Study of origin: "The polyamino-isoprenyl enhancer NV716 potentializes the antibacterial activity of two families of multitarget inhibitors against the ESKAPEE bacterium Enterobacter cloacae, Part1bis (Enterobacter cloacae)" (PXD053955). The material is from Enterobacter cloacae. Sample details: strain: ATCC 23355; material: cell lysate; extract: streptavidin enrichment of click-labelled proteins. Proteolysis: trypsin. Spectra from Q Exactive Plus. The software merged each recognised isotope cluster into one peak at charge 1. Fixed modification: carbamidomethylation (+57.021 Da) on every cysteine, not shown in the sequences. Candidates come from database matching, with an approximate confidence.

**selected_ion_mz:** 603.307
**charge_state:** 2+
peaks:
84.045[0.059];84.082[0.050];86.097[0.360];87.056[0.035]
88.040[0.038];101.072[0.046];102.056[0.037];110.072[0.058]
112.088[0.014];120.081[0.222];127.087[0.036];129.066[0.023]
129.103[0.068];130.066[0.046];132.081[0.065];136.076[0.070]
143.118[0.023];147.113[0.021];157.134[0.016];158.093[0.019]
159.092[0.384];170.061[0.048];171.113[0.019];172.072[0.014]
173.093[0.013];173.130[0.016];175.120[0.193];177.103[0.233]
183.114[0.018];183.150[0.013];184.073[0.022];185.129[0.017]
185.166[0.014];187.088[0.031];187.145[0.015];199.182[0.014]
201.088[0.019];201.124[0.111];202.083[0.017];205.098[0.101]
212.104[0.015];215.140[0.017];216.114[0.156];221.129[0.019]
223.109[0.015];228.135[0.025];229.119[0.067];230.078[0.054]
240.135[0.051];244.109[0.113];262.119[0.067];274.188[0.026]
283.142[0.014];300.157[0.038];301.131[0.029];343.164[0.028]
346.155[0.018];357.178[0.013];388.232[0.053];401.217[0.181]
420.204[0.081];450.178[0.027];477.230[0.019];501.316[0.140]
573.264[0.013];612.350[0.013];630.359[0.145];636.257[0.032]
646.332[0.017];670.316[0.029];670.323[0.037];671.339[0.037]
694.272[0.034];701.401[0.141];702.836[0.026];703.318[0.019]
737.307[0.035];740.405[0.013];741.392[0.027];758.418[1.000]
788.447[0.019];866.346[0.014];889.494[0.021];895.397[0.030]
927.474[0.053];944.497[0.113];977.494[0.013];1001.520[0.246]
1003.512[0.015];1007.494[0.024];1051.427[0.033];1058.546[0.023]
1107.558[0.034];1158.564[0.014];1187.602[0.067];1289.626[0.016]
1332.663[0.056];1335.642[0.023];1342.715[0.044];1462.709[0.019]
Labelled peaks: 758.418 y7, 159.092 imm(W), 86.097 imm(L/I), 1001.520 y9, 177.103 a2, 120.081 imm(F), 175.120 y1, 630.359 y5, 701.401 y6, 501.316 y4, 944.497 y8, 244.109 b3-18, 205.098 b2, 262.119 b3, 84.045 imm(E-18), 388.232 y3, 927.474 y8-17, 101.072 internal GA-28, 102.056 imm(E), 87.056 imm(N), 187.088 b2-18, 301.131 internal GWG, 741.392 y7-17, 274.188 y2, 228.135 internal LN, 129.066 internal GA, 201.088 internal AE, 158.093 y1-17, 112.088 imm(R-17), 740.405 y7-18, 612.350 y5-18, 357.178 internal ELN, 173.093 internal AE-28
Candidate sequences:
* GFGWGAELNVR 0.99
Explained intensity: 63%
Bond coverage: 9 of 10
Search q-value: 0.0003
Measured neutral mass: 1204.599 Da